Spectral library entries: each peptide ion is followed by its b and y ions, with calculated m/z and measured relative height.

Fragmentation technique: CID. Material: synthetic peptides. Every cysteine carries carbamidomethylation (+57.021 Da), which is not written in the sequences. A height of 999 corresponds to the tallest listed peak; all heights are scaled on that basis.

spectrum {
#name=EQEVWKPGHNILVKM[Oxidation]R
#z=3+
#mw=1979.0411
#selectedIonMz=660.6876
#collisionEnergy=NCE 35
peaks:
258.11, 44 = b2
275.16, 10 = y4++
322.15, 22 = y2
387.15, 55 = b3
388.25, 18 = y6++
400.70, 17 = b6++
445.27, 69 = y7++
449.23, 18 = b7++
450.25, 77 = y3
477.74, 20 = b8++
486.22, 42 = b4
513.80, 69 = y8++
542.31, 44 = y9++
546.27, 48 = b9++
549.32, 119 = y4
590.83, 736 = y10++
654.88, 534 = y11++
659.83, 1 = b11++
662.40, 59 = y5
672.30, 26 = b5
716.37, 167 = b12++
747.92, 999 = y12++
765.91, 63 = b13++
775.49, 104 = y6
797.46, 334 = y13++
800.39, 20 = b6
829.95, 97 = b14++
861.98, 566 = y14++
889.53, 78 = y7
897.45, 26 = b7
903.47, 23 = b15++
926.01, 22 = y15++
954.47, 6 = b8
1026.59, 21 = y8
1083.61, 8 = y9
1091.53, 21 = b9
1180.66, 45 = y10
1205.57, 2 = b10
1318.65, 1 = b11
1431.74, 1 = b12
1530.81, 1 = b13
}

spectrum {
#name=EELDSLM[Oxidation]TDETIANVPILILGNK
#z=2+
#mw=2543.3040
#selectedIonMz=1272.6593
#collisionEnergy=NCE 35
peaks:
372.18, 1 = b3
431.26, 101 = y4
487.20, 9 = b4
544.35, 56 = y5
574.24, 3 = b5
576.36, 9 = y11++
632.90, 1 = y12++
657.43, 94 = y6
683.43, 2 = y13++
687.32, 12 = b6
770.51, 16 = y7
805.46, 1 = y15++
834.35, 29 = b7
867.57, 999 = y8
929.50, 1 = y17++
935.40, 16 = b8
966.63, 218 = y9
986.05, 6 = y18++
1029.56, 17 = y19++
1050.43, 45 = b9
1080.68, 243 = y10
1087.07, 12 = y20++
1143.62, 65 = y21++
1151.71, 716 = y11
1179.47, 45 = b10
1208.14, 4 = y22++
1264.80, 70 = y12
1280.52, 15 = b11
1365.85, 122 = y13
1393.60, 110 = b12
1464.64, 44 = b13
1494.89, 73 = y14
1578.68, 54 = b14
1609.92, 81 = y15
1677.75, 332 = b15
1710.96, 87 = y16
1774.81, 4 = b16
1858.00, 72 = y17
1887.89, 42 = b17
1971.08, 15 = y18
}

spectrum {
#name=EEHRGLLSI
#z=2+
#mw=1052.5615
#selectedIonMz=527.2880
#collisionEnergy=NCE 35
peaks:
219.13, 438 = y2
259.09, 22 = b2
276.63, 4 = b4++
305.14, 3 = b5++
329.72, 5 = y6++
332.22, 165 = y3
361.68, 110 = b6++
396.15, 66 = b3
398.25, 664 = y7++
418.22, 631 = b7++
445.30, 18 = y4
461.74, 999 = b8++
462.77, 113 = y8++
502.32, 30 = y5
552.25, 76 = b4
609.27, 21 = b5
658.42, 147 = y6
722.36, 274 = b6
795.48, 149 = y7
835.44, 417 = b7
922.47, 36 = b8
924.53, 7 = y8
}

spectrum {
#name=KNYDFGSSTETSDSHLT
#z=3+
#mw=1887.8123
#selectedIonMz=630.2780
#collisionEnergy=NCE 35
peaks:
229.12, 9 = y4++
233.15, 33 = y2
243.15, 12 = b2
330.15, 13 = y6++
363.17, 21 = b6++
370.21, 73 = y3
380.68, 88 = y7++
406.21, 59 = b3
406.68, 59 = b7++
445.20, 35 = y8++
450.20, 28 = b8++
457.24, 125 = y4
495.72, 88 = y9++
500.72, 74 = b9++
521.24, 167 = b4
539.24, 94 = y10++
565.24, 658 = b10++
572.27, 410 = y5
582.75, 48 = y11++
611.27, 116 = y12++
615.77, 409 = b11++
659.28, 599 = b12++
659.30, 599 = y6
668.30, 88 = b5
684.80, 51 = y13++
716.80, 274 = b13++
725.33, 130 = b6
742.31, 142 = y14++
760.31, 720 = b14++
760.35, 720 = y7
812.36, 157 = b7
823.84, 47 = y15++
828.84, 436 = b15++
880.87, 280 = y16++
885.38, 999 = b16++
889.39, 169 = y8
899.39, 125 = b8
990.44, 51 = y9
1000.44, 74 = b9
1077.47, 9 = y10
1129.48, 62 = b10
1164.50, 1 = y11
1221.52, 1 = y12
1230.53, 7 = b11
1317.56, 1 = b12
}

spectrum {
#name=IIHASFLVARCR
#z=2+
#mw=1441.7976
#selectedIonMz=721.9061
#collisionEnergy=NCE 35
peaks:
227.18, 21 = b2
335.15, 159 = y2
335.19, 159 = b6++
364.23, 401 = b3
435.27, 158 = b4
441.27, 89 = b8++
461.26, 79 = y7++
491.25, 104 = y3
504.77, 174 = y8++
522.30, 165 = b5
540.29, 96 = y9++
554.83, 92 = b10++
562.29, 145 = y4
608.82, 999 = y10++
634.85, 134 = b11++
661.36, 207 = y5
665.36, 489 = y11++
669.37, 309 = b6
774.44, 137 = y6
782.46, 212 = b7
881.52, 109 = b8
921.51, 154 = y7
952.56, 81 = b9
1008.54, 213 = y8
1079.58, 149 = y9
1108.66, 140 = b10
1216.64, 88 = y10
1268.69, 193 = b11
}

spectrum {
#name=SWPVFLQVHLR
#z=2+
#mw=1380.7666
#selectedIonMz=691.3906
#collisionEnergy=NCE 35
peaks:
274.12, 36 = b2
288.20, 17 = y2
371.17, 10 = b3
383.24, 3 = y6++
425.26, 42 = y3
456.77, 46 = y7++
470.24, 13 = b4
506.31, 7 = y8++
524.33, 40 = y4
547.79, 2 = b9++
554.83, 999 = y9++
604.33, 3 = b10++
617.31, 13 = b5
647.87, 19 = y10++
652.39, 58 = y5
730.39, 11 = b6
765.47, 59 = y6
858.45, 8 = b7
912.54, 100 = y7
957.52, 8 = b8
1011.61, 22 = y8
1094.58, 15 = b9
1108.66, 103 = y9
1207.66, 15 = b10
}

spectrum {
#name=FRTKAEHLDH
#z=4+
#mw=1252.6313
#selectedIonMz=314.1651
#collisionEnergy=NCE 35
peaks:
136.06, 9 = y2++
152.59, 8 = b2++
156.08, 443 = y1
192.60, 212 = y3++
202.12, 5 = b5+++
203.12, 12 = b3++
241.11, 74 = y6+++
245.14, 140 = b6+++
261.13, 294 = y4++
267.16, 196 = b4++
271.10, 302 = y2
283.81, 63 = y7+++
290.82, 999 = b7+++
302.68, 708 = b5++
304.18, 471 = b2
325.65, 36 = y5++
328.52, 26 = b8+++
361.17, 883 = y6++
366.86, 406 = b9+++
367.20, 406 = b6++
369.53, 324 = y9+++
384.19, 553 = y3
405.22, 132 = b3
425.21, 56 = y7++
435.73, 867 = b7++
475.74, 39 = y8++
492.27, 58 = b8++
521.25, 59 = y4
533.32, 30 = b4
604.36, 2 = b5
721.33, 5 = y6
}

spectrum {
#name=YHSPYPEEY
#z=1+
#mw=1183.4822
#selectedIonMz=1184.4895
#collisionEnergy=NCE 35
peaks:
388.16, 30 = b3
440.17, 7 = y3
485.21, 7 = b4
537.22, 800 = y4
648.28, 215 = b5
700.28, 148 = y5
745.33, 3 = b6
797.34, 999 = y6
874.37, 78 = b7
884.37, 684 = y7
1003.42, 301 = b8
1021.43, 63 = y8
}

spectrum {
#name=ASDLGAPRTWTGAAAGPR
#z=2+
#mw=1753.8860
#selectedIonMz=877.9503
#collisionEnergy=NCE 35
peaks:
272.17, 2 = y2
274.10, 2 = b3
329.19, 3 = y3
387.19, 1 = b4
400.23, 5 = y4
435.23, 1 = b9++
444.21, 5 = b5
471.27, 7 = y5
494.25, 1 = y10++
515.25, 5 = b6
528.27, 2 = b10++
542.30, 6 = y6
578.79, 2 = b11++
599.33, 16 = y7
607.30, 5 = b12++
612.30, 33 = b7
620.83, 35 = y12++
642.82, 3 = b13++
656.35, 11 = y13++
678.34, 3 = b14++
684.86, 16 = y14++
700.37, 21 = y8
741.40, 999 = y15++
742.37, 128 = b16++
768.40, 15 = b8
798.92, 40 = y16++
842.43, 21 = y17++
869.45, 207 = b9
886.45, 24 = y9
987.50, 48 = y10
1055.53, 5 = b10
1143.60, 2 = y11
1156.57, 7 = b11
1213.60, 3 = b12
1240.65, 3 = y12
1284.63, 9 = b13
1311.69, 1 = y13
1355.67, 18 = b14
1368.71, 1 = y14
1426.71, 26 = b15
1481.80, 1 = y15
1483.73, 17 = b16
1580.78, 8 = b17
}

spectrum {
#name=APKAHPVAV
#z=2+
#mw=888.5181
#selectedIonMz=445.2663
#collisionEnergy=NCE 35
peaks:
169.10, 78 = b2
184.62, 1 = b4++
189.12, 110 = y2
253.15, 17 = b5++
261.66, 1 = y5++
288.19, 8 = y3
297.17, 20 = y6++
297.19, 20 = b3
301.67, 2 = b6++
351.21, 843 = b7++
361.22, 119 = y7++
368.23, 27 = b4
385.24, 311 = y4
386.73, 999 = b8++
409.75, 188 = y8++
505.29, 427 = b5
522.30, 20 = y5
593.34, 40 = y6
602.34, 13 = b6
701.41, 224 = b7
721.44, 61 = y7
772.45, 22 = b8
818.49, 7 = y8
}

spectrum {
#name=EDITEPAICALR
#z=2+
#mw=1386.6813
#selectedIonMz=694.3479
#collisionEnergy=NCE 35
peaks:
245.08, 16 = b2
288.20, 10 = y2
352.20, 1 = y6++
358.16, 39 = b3
359.24, 24 = y3
400.73, 14 = y7++
459.21, 34 = b4
465.25, 8 = y8++
515.77, 8 = y9++
519.27, 148 = y4
572.31, 40 = y10++
588.25, 224 = b5
629.83, 6 = y11++
632.35, 31 = y5
685.30, 155 = b6
703.39, 17 = y6
756.34, 14 = b7
800.44, 999 = y7
869.43, 65 = b8
929.49, 123 = y8
1029.46, 16 = b9
1030.54, 155 = y9
1100.49, 10 = b10
1143.62, 13 = y10
1213.58, 17 = b11
1258.65, 4 = y11
}

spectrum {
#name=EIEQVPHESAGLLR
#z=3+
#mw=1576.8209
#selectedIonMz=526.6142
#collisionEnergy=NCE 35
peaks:
175.12, 5 = y1
201.15, 5 = y3++
229.66, 5 = y4++
243.13, 16 = b2
265.18, 8 = y5++
288.20, 23 = y2
308.69, 3 = y6++
372.18, 11 = b3
373.21, 6 = y7++
401.29, 14 = y3
417.21, 4 = b7++
441.74, 275 = y8++
458.31, 104 = y4
481.73, 44 = b8++
490.27, 34 = y9++
500.24, 15 = b4
529.35, 7 = y5
539.80, 999 = y10++
589.28, 5 = b11++
599.30, 12 = b5
603.83, 432 = y11++
616.38, 15 = y6
668.35, 346 = y12++
696.36, 6 = b6
702.36, 4 = b13++
724.90, 15 = y13++
745.42, 13 = y7
833.42, 1 = b7
882.48, 5 = y8
962.46, 1 = b8
979.53, 7 = y9
1049.49, 1 = b9
1078.60, 1 = y10
1120.53, 1 = b10
1335.70, 1 = y12
}